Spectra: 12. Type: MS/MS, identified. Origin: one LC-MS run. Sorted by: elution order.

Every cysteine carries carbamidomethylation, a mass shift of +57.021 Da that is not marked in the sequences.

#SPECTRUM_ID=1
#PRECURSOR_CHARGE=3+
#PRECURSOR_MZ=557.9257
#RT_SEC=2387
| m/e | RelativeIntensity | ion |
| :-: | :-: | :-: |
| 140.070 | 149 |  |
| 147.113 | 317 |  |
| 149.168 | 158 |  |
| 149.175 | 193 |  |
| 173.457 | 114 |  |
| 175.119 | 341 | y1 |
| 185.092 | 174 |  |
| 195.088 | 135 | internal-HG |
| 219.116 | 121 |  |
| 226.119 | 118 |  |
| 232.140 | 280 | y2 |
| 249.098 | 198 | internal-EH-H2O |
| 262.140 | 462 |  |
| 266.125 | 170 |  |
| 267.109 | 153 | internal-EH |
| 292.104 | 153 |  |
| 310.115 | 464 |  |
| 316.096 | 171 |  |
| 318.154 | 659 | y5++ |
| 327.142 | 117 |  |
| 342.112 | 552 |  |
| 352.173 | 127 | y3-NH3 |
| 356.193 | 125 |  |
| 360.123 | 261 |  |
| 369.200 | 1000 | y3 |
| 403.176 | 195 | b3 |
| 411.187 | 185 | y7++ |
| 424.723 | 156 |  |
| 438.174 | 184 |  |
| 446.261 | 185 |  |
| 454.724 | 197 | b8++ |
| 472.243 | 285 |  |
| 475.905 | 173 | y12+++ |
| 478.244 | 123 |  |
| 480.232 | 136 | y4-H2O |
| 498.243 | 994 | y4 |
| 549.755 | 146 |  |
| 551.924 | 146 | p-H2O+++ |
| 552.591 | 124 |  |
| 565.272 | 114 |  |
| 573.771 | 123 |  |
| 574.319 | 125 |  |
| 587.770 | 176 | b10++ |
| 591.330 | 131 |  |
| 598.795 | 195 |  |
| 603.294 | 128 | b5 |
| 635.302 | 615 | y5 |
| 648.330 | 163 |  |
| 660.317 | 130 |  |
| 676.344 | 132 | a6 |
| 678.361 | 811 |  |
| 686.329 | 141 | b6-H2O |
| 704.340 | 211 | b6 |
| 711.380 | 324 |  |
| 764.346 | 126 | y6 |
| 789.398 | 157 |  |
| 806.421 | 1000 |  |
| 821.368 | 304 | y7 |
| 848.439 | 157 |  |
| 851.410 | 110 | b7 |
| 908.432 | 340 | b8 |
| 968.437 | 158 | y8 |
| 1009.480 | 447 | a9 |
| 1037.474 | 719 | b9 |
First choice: MDRVTTFGEHEHGR [99%]
Likely interfering peptide: DGHQSLMATR/2 at m/z 558.27, with b3 310.115, b4 438.174, y4 478.244, y5 591.330, y6 678.361, y7 806.421

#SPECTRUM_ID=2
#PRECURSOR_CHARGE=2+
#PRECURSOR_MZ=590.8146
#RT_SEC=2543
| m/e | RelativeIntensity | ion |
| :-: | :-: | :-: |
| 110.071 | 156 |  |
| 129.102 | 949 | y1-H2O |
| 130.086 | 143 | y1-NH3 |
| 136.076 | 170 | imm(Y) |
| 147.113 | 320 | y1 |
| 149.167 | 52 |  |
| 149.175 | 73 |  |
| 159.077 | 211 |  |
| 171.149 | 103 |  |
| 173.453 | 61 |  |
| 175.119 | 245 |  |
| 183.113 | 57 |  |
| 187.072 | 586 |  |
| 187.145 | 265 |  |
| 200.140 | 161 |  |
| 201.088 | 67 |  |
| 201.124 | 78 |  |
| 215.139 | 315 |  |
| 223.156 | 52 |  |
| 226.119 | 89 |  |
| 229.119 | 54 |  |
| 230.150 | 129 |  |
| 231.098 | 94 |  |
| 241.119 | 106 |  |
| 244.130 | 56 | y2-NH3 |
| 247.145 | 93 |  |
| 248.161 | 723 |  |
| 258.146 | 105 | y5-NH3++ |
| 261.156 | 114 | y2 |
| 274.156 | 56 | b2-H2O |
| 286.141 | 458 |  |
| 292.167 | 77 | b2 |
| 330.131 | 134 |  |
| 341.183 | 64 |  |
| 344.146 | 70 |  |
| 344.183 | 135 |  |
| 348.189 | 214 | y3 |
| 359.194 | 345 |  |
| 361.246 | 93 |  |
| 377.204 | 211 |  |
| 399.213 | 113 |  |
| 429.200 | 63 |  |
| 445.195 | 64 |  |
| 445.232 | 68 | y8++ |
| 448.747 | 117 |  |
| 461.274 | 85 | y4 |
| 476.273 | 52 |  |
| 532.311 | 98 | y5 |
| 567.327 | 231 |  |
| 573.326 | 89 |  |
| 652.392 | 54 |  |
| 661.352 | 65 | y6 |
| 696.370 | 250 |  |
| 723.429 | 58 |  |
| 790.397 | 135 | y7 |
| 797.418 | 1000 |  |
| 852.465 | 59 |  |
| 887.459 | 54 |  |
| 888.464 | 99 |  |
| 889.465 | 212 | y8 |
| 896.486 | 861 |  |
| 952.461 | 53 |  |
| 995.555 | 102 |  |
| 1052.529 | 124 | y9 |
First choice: KYVEEALSNK [99%]
Likely interfering peptide: DAVVTETYKR/2 at m/z 591.31, with y1 175.119, b2 187.072, b3 286.141, y4 567.327, y5 696.370, y6 797.418, y7 896.486, y8 995.555

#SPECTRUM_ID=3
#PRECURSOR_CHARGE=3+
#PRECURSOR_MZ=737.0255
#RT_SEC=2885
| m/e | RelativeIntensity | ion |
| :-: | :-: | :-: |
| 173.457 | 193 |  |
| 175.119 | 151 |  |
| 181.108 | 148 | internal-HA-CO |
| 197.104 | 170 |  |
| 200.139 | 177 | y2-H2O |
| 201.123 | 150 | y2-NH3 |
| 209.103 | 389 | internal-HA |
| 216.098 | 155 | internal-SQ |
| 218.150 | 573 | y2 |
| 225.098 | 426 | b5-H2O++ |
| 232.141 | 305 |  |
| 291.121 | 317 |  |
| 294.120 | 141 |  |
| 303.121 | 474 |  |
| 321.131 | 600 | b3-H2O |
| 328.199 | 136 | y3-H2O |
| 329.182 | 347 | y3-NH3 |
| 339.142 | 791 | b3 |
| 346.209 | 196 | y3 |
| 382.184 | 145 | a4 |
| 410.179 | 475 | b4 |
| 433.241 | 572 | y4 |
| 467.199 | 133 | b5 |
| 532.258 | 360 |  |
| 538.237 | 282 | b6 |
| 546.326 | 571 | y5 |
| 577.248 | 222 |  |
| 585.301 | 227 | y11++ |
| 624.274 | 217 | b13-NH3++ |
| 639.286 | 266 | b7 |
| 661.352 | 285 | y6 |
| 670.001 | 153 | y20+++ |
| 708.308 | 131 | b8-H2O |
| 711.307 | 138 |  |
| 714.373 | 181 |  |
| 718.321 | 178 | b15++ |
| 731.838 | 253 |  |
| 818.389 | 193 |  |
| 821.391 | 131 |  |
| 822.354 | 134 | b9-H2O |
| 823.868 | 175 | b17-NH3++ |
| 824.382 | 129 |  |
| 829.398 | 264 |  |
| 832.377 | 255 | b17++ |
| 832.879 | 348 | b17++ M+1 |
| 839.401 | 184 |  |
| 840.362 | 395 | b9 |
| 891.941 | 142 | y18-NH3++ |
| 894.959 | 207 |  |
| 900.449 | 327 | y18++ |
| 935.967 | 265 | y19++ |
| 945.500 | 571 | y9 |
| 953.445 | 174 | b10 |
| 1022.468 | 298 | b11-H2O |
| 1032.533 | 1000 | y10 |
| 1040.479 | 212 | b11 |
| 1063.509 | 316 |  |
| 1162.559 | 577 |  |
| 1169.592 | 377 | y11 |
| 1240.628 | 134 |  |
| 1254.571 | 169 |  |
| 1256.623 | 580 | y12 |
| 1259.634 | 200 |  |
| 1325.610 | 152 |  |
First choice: NSHAGATSNISHSGNIDLSQAK [99%]

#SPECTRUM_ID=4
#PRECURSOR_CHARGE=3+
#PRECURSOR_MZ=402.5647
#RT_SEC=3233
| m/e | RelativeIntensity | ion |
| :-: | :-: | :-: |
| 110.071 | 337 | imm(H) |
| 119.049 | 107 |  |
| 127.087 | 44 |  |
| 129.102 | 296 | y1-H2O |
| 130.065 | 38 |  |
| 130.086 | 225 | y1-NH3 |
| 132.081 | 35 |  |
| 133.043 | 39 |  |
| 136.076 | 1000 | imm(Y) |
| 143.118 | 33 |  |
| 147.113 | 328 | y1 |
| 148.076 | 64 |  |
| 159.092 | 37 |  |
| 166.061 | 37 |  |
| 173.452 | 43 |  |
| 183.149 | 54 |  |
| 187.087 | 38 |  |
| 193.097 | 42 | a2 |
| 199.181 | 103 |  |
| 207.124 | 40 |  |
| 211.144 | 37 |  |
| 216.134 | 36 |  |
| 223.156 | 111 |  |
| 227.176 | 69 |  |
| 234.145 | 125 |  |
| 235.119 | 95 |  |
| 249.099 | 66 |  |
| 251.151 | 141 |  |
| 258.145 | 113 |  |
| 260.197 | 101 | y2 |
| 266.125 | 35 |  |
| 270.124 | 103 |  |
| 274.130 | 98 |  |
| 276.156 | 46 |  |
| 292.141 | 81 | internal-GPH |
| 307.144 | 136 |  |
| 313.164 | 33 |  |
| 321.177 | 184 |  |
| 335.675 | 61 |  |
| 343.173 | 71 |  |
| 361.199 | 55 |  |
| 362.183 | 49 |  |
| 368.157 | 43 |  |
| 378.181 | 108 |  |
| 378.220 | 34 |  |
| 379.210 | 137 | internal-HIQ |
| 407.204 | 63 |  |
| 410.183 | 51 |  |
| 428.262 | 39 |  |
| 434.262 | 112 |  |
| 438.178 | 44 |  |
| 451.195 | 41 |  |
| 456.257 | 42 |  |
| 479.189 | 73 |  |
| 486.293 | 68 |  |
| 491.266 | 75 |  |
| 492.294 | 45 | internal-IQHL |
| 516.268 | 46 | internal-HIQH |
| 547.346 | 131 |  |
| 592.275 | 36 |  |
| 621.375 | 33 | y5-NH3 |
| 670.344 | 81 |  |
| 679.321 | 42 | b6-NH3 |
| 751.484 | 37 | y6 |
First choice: YGPHIQHLLK [90%]

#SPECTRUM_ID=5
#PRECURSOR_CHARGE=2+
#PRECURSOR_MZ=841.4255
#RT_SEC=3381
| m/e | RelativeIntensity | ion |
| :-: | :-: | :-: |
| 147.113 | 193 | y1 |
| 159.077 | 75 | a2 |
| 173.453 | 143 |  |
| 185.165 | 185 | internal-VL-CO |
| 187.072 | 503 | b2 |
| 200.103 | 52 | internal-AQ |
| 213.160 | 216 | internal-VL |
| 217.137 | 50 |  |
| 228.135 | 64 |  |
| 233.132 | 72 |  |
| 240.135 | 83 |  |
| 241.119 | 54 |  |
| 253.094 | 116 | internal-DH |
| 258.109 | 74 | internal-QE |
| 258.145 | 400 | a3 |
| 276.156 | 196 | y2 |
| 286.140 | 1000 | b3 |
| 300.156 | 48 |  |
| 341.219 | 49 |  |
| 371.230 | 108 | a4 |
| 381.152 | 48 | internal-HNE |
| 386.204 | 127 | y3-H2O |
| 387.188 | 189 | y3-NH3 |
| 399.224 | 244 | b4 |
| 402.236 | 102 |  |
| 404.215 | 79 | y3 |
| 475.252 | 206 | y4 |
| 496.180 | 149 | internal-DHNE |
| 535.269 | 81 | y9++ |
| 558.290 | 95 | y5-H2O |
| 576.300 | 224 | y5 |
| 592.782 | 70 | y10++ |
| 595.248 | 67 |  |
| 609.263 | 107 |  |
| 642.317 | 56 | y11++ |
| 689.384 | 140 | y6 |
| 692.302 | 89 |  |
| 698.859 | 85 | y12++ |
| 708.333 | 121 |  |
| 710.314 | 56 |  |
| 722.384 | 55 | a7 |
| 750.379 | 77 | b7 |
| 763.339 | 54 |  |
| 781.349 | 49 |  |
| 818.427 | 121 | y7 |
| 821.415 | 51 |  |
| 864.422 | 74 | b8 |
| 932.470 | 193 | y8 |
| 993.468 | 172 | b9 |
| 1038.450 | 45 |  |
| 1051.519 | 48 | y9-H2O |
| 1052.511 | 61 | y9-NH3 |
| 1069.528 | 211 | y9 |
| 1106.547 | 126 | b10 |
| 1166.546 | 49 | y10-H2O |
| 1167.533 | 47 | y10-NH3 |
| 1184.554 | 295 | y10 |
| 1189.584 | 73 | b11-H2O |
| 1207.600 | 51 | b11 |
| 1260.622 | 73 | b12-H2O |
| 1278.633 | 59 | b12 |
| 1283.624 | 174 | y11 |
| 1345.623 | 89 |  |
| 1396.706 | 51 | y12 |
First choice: GEVLVDHNELTAQEK [99%]

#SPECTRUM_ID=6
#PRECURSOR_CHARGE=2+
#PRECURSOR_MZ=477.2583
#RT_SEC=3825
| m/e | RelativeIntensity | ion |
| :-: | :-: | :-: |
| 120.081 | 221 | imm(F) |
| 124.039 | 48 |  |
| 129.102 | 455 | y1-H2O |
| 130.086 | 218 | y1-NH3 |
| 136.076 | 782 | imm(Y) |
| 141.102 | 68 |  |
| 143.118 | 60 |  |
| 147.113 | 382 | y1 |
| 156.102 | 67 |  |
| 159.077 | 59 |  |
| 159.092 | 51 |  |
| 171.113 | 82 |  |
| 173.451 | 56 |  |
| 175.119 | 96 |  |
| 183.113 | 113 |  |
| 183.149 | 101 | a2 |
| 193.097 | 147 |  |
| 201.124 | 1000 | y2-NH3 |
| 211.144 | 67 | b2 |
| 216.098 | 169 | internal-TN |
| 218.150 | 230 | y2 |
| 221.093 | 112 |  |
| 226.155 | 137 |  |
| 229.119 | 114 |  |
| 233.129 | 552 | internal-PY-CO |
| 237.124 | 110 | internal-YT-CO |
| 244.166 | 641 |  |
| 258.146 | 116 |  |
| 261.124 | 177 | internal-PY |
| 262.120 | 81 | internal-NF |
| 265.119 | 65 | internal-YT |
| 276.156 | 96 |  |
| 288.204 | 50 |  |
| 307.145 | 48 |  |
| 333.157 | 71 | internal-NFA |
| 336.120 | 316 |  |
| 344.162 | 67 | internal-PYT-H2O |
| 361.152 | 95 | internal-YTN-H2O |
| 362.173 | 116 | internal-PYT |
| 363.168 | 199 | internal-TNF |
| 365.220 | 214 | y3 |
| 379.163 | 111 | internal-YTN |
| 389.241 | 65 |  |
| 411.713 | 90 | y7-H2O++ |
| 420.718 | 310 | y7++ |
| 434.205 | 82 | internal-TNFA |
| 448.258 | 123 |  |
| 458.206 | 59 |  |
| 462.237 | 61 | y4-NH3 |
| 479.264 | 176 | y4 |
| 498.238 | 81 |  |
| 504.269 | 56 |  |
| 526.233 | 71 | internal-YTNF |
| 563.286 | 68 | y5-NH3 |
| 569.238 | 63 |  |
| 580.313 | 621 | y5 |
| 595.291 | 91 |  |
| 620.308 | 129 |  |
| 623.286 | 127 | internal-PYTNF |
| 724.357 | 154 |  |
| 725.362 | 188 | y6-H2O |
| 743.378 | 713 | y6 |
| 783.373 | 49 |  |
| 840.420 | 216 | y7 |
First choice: IPYTNFAK [99%]

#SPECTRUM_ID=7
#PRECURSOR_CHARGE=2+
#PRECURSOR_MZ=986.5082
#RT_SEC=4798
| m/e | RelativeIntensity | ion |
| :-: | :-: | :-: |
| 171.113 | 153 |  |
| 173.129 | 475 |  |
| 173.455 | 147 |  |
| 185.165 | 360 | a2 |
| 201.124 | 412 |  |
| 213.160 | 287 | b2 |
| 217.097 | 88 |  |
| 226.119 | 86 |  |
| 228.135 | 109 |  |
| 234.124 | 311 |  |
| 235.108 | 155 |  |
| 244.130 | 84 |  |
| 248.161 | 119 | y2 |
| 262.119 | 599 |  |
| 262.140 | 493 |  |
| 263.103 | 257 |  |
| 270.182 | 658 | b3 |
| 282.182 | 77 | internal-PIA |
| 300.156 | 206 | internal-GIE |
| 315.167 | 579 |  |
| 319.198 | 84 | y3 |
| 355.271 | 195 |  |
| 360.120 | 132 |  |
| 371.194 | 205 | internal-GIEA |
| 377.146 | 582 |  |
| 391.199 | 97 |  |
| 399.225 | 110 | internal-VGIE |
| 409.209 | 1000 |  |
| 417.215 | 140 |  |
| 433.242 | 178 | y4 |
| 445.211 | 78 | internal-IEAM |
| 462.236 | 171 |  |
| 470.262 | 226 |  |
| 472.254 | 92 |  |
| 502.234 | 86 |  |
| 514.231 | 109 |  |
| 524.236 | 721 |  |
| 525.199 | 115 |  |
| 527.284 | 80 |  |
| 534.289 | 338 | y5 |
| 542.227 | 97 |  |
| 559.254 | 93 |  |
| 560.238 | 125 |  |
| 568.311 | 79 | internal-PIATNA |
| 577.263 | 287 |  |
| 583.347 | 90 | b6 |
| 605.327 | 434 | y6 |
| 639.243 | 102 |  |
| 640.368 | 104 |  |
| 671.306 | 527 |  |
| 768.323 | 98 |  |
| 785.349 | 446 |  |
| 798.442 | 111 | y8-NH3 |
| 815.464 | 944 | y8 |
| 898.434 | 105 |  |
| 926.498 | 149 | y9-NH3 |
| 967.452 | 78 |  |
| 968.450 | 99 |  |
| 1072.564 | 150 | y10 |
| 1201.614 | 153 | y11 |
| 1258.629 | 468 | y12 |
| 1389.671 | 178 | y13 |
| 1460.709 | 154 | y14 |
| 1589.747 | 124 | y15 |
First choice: IVGIEAMGEEQPIATNATK [99%]

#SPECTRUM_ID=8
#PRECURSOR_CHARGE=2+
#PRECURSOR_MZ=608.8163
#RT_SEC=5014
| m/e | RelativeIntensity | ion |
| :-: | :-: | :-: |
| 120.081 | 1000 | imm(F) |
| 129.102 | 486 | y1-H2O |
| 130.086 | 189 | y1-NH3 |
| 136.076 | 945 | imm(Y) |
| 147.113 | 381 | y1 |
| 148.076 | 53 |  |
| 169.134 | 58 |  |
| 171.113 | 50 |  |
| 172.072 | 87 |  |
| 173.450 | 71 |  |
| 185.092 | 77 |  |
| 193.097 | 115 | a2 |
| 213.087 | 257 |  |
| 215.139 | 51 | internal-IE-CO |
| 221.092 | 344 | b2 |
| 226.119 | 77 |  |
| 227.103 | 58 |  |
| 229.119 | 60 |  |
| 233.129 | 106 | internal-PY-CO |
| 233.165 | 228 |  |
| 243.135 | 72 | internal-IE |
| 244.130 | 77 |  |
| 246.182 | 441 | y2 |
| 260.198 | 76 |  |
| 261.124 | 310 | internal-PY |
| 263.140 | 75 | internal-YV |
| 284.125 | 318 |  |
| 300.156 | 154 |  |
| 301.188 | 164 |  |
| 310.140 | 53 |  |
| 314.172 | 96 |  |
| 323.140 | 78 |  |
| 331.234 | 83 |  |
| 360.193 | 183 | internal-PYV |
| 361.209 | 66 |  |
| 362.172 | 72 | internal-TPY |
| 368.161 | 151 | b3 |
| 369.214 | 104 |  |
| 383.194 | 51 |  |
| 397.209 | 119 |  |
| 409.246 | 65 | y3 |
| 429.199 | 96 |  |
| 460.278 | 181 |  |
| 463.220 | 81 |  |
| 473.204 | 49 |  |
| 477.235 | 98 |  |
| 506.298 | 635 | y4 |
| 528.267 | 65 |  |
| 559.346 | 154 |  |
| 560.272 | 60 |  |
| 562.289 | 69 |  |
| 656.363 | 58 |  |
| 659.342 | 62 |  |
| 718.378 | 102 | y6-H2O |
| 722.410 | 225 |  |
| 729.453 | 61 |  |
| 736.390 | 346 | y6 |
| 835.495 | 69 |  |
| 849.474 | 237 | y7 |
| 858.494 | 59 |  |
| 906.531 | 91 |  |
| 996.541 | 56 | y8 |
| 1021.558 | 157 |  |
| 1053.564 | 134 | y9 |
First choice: YGFIETPYVK [99%]
Likely interfering peptide: KDIEAVVEALK/2 at m/z 607.85, with b2 244.130, y2 260.198, y3 331.234, y4 460.278, y5 559.346, b6 656.363, y7 729.453, y8 858.494

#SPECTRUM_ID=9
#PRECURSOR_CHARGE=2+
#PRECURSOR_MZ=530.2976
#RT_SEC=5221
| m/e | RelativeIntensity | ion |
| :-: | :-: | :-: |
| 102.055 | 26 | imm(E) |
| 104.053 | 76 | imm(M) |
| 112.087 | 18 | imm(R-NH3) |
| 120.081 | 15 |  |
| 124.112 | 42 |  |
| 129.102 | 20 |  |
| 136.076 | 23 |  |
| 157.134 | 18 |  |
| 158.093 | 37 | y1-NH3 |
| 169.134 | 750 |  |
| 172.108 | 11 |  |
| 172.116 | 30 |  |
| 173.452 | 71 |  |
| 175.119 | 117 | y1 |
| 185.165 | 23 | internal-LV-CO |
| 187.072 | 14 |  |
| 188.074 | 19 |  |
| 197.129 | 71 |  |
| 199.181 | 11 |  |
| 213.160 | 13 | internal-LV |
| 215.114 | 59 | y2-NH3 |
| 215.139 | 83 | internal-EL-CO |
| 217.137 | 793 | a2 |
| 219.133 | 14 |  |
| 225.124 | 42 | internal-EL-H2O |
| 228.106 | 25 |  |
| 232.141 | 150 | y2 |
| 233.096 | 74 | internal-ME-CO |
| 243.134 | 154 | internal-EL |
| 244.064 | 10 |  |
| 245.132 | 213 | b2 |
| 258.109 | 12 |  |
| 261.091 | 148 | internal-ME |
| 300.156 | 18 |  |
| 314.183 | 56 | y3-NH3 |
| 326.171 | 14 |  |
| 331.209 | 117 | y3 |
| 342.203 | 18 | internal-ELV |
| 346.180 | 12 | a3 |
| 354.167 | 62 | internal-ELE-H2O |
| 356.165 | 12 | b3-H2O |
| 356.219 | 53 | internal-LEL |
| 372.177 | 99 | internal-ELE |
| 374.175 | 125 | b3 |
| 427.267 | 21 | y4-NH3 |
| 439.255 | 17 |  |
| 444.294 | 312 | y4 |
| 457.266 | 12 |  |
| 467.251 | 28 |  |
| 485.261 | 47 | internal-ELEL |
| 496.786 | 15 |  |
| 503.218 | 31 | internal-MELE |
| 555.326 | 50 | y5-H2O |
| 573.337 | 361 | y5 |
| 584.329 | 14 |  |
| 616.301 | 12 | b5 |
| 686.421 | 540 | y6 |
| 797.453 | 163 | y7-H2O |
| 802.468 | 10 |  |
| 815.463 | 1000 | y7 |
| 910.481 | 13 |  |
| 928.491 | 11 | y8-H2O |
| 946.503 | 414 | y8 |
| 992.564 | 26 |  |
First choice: IMELELVGR [99%]

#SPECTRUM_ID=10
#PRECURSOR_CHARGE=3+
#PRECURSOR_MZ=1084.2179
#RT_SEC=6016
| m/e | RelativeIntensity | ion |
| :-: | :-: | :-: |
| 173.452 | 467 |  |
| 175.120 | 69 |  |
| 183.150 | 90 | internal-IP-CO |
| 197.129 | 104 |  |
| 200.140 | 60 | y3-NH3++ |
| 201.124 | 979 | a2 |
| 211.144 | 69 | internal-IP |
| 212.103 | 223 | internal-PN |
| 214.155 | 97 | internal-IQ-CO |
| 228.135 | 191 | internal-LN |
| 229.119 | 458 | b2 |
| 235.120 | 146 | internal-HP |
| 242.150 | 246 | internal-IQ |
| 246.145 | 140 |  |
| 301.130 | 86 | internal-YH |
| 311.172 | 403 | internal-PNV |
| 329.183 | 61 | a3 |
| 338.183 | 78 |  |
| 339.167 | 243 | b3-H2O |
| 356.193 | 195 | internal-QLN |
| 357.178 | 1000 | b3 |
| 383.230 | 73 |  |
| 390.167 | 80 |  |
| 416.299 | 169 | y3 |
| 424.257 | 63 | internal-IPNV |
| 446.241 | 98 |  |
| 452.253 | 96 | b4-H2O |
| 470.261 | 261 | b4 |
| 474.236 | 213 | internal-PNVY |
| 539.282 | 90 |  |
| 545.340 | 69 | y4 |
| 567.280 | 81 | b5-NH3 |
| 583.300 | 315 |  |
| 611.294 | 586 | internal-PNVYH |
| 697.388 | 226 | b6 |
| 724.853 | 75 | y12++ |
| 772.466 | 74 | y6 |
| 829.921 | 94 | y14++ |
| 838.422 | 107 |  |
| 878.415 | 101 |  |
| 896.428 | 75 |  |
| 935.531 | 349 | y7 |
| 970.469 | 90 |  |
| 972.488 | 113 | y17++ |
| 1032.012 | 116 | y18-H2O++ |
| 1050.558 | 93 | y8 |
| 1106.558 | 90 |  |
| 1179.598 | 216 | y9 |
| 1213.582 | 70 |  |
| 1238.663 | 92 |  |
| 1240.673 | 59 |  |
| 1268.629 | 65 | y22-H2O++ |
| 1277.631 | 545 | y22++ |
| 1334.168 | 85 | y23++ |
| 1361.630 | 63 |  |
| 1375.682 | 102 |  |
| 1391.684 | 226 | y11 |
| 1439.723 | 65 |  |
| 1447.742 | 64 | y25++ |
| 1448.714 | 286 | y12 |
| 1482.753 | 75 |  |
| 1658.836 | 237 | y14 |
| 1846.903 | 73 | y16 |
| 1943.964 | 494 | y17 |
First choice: DIQLNIPNVYHPSTPIGPDEDYNLEIRK [99%]

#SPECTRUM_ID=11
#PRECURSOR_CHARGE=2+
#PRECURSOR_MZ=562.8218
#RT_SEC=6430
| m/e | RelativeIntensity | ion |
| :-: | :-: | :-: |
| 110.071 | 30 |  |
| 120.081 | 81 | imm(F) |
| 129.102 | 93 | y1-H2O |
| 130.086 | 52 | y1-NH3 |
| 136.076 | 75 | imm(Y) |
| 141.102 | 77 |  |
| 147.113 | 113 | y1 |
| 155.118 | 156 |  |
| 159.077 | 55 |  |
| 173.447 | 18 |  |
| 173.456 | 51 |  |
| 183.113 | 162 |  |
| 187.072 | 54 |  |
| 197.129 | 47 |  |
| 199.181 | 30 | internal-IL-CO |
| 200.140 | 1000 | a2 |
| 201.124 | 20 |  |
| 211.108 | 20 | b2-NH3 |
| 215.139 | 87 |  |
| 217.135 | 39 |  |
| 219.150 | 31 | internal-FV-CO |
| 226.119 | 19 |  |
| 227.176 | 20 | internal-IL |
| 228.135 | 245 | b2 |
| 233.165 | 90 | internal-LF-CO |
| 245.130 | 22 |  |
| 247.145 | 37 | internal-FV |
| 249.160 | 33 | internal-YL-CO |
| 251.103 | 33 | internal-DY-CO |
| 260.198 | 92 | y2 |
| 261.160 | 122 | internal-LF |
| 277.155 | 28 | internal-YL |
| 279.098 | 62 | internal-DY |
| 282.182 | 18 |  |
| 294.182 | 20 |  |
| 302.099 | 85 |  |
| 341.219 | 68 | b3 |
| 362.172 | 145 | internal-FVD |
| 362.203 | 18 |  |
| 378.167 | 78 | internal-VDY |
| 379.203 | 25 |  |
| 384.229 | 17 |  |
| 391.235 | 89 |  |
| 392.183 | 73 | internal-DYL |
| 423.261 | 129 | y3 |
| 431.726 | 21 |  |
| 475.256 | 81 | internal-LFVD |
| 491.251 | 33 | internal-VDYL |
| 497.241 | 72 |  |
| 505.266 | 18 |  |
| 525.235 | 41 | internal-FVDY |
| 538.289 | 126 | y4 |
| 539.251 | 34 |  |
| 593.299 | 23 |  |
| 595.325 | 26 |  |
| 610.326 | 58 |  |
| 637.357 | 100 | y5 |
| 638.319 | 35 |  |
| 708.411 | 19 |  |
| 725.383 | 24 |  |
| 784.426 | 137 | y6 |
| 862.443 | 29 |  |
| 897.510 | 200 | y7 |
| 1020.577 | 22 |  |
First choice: NILFVDYLK [99%]

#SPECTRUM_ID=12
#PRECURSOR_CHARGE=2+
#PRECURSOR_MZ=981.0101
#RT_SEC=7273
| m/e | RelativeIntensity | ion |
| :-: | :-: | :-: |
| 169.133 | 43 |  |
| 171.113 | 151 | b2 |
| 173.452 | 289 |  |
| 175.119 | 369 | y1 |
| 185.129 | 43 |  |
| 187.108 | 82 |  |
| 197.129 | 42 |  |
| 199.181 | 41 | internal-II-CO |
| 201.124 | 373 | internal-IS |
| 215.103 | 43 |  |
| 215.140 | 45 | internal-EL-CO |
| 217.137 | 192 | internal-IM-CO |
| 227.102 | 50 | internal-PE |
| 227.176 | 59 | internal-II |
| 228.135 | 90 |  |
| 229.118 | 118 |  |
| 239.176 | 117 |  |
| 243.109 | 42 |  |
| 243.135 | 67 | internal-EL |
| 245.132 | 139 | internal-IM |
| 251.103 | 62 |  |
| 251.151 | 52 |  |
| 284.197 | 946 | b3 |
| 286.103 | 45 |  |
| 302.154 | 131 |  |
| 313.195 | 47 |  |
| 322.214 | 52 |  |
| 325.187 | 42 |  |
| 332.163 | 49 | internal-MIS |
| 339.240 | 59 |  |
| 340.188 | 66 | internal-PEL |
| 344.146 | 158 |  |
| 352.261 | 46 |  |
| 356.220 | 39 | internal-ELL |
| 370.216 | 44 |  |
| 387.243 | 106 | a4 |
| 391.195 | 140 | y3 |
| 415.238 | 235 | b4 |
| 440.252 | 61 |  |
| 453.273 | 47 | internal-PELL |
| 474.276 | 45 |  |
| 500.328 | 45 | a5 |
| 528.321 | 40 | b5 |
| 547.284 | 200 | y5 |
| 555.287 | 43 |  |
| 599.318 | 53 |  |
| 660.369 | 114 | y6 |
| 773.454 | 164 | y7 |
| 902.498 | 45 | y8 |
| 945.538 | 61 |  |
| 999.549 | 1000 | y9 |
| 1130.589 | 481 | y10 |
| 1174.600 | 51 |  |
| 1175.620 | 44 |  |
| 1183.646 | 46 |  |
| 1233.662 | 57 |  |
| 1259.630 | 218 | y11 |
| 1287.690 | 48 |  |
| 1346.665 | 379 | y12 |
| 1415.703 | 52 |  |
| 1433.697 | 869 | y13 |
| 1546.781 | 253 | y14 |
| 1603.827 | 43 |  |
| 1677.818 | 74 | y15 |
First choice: GIIMISSEMPELLGVTDR [99%]

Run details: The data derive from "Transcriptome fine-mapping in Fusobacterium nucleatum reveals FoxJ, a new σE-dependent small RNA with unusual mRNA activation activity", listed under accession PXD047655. The sample was prepared from Fusobacterium nucleatum subsp. nucleatum ATCC 23726. Sample details: strain: ATCC 23726; material: cells; genome: NZ_CP028109.1. The protein sample was treated with trypsin for digestion. Measured on Orbitrap Fusion (HCD).